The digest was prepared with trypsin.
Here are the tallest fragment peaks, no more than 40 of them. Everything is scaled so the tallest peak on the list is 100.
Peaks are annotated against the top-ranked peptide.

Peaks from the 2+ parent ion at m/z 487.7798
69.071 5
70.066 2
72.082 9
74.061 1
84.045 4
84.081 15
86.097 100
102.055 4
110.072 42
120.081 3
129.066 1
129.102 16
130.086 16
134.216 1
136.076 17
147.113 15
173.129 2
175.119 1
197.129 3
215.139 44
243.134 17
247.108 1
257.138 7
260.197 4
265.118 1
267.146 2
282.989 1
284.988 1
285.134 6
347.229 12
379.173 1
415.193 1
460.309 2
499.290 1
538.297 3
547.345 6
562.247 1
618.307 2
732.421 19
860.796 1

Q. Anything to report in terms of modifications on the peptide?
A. Nope.

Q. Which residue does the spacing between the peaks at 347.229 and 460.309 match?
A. It works out to 113.080, which fits leucine or isoleucine (L/I) (residue mass 113.084).

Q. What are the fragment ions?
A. y1 +K at 147.113; y2 +L at 260.197; y3 +S at 347.229; y4 +L at 460.309; y5 +S at 547.345; y7 +GQ at 732.421; b2 +IE at 243.134; y1-H2O at 129.102; y1-NH3 at 130.086; a2 at 215.139; Imm-E-H2O at 84.045; Imm-K-NH3 at 84.081; Imm-L/I at 86.097; Imm-E at 102.055

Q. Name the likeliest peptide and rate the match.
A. IEGQSLSLK
Estimated confidence: confident, 99%

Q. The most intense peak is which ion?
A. m/z 86.097: Imm-L/I, the immonium ion of leucine or isoleucine.